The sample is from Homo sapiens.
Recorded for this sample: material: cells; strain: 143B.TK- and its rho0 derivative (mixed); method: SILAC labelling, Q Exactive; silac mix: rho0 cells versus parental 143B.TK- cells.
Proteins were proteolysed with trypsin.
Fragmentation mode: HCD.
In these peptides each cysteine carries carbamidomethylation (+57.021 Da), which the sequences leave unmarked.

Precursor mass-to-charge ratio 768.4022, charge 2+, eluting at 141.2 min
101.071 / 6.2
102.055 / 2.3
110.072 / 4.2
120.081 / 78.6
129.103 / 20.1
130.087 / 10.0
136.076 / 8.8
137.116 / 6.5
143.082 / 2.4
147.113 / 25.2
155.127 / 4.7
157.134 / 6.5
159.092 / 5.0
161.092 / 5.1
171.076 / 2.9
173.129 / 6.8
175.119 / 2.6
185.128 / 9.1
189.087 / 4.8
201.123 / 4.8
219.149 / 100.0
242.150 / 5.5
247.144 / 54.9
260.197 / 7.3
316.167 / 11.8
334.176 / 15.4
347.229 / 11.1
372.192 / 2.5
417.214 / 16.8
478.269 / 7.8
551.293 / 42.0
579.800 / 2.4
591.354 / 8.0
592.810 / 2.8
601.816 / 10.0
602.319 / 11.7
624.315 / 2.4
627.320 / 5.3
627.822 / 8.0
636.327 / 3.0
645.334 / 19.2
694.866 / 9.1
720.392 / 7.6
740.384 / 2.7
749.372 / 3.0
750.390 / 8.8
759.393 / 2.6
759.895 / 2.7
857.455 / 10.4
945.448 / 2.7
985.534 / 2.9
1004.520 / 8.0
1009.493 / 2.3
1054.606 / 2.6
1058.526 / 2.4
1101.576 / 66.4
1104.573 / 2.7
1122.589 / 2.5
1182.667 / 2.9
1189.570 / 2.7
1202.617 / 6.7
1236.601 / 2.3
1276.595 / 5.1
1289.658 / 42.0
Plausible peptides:
1. FVSTPFHEIMSLK | almost certain, 99%
PTMs: none
Molecular formula: C72H110N16O19S
Monoisotopic mass: 1534.7854 Da
Precursor error: +2.9 ppm
Intensity explained: 86%
Bond coverage: 12 of 12
From protein: Mitotic checkpoint serine/threonine-protein kinase BUB1 beta (BUB1B, O60566)
Protein positions: 617-629
Organism: Homo sapiens
Measured neutral mass: 1534.790 Da
Fragment assignments: {"Imm-E": 102.055, "Imm-H": 110.072, "Imm-F": 120.081, "y1-H2O": 129.103, "y1-NH3": 130.087, "y1": 147.113, "internal ST-CO": 161.092, "internal ST-H2O": 171.076, "internal SL-CO": 173.129, "internal ST": 189.087, "internal SL": 201.123, "a2": 219.149, "b2": 247.144, "y2": 260.197, "b3-H2O": 316.167, "b3": 334.176, "y3": 347.229, "b4-H2O": 417.214, "y4": 478.269, "y9 2+": 551.293, "y5": 591.354, "y10-H2O 2+": 592.810, "y10 2+": 601.816, "y10 2+ isotope": 602.319, "internal PFHEI": 624.315, "y11-H2O 2+": 636.327, "y11 2+": 645.334, "y12 2+": 694.866, "y6": 720.392, "precursor-H2O 2+": 759.393, "precursor-H2O 2+ isotope": 759.895, "y7": 857.455, "b8": 945.448, "y8": 1004.520, "b9": 1058.526, "y9": 1101.576, "b10": 1189.570, "y10": 1202.617, "b11": 1276.595, "y11": 1289.658}